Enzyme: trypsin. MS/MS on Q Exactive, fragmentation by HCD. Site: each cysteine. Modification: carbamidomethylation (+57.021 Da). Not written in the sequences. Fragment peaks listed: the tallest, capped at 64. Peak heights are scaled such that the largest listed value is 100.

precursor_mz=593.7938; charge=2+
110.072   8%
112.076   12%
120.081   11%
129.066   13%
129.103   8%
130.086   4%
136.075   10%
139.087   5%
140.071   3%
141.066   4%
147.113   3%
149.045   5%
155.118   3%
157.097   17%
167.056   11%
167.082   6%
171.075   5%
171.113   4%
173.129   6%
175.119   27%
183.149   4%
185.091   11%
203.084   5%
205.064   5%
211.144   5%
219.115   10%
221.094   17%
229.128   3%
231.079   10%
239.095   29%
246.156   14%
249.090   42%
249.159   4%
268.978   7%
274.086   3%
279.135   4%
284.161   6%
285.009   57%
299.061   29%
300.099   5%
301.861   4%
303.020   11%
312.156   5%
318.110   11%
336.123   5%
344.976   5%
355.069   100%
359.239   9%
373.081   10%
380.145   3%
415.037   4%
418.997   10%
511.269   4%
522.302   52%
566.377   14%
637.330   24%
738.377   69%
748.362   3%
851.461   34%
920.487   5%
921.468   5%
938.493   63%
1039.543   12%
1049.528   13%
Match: M[Oxidation]TSLTDYIAR, 0.99
Modifications: oxidation on M1
Formula: C50H83N13O18S
Precursor mass error: +2.6 ppm
Backbone bonds with an ion: 9 of 9
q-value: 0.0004
Neutral mass: 1185.573 Da
Termini: one end was not made by the enzyme
Stretches of unproven order: none
What each peak is: 738.377 is y6, 938.493 is y8, 522.302 is y4, 249.090 is b2, 851.461 is y7, 175.119 is y1, 637.330 is y5, 221.094 is a2, 246.156 is y2, 1039.543 is y9, 318.110 is b3-H2O, 185.091 is b2-CH4SO, 136.075 is Y immonium, 231.079 is b2-H2O, 359.239 is y3, 920.487 is y8-H2O, 336.123 is b3, 921.468 is y8-NH3, 511.269 is y9-H2O^2, 229.128 is y2-NH3, 380.145 is int TDY